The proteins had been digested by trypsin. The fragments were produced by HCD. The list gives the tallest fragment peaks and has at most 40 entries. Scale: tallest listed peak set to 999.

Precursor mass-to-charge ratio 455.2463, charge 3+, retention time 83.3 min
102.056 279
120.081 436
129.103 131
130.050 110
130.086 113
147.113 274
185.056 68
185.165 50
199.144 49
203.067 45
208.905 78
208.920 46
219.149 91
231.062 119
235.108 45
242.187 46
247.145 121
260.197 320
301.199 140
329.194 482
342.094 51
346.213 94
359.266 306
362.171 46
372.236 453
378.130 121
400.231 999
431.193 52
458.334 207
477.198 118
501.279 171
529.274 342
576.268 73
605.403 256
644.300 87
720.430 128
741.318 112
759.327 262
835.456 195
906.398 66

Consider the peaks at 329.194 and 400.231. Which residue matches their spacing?
Gap 71.037: alanine (A), residue mass 71.037.

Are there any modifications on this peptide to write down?
Reportable modification: yes; deamidation on N6.

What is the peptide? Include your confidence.
1) RTAAEN[+0.9840]DFVVLK | 99%

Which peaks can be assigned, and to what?
102.056 imm(E), 120.081 imm(F), 129.103 y1-H2O+, 130.086 y1-NH3+, 147.113 y1+, 199.144 internal VV, 203.067 internal N[+0.9840]D-CO, 219.149 internal FV-CO, 231.062 internal N[+0.9840]D, 242.187 y2-H2O+, 247.145 internal FV, 260.197 y2+, 301.199 a3+, 329.194 b3+, 346.213 internal FVV, 359.266 y3+, 362.171 internal DFV, 372.236 a4+, 378.130 internal N[+0.9840]DF, 400.231 b4+, 458.334 y4+, 477.198 internal N[+0.9840]DFV, 501.279 a5+, 529.274 b5+, 605.403 y5+, 644.300 b6+, 720.430 y6+, 741.318 b7-H2O+, 759.327 b7+, 835.456 y7+, 906.398 b8+

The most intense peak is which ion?
That peak, m/z 400.231, is b4+: the first 4 residues (RTAA), charge 1+.

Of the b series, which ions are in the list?
b3, b4, b5, b6, b7 and b8.

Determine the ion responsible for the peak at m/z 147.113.
m/z 147.113 is labelled y1+, which refers to the last residue (K), charge 1+.

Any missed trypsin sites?
1, located after R1.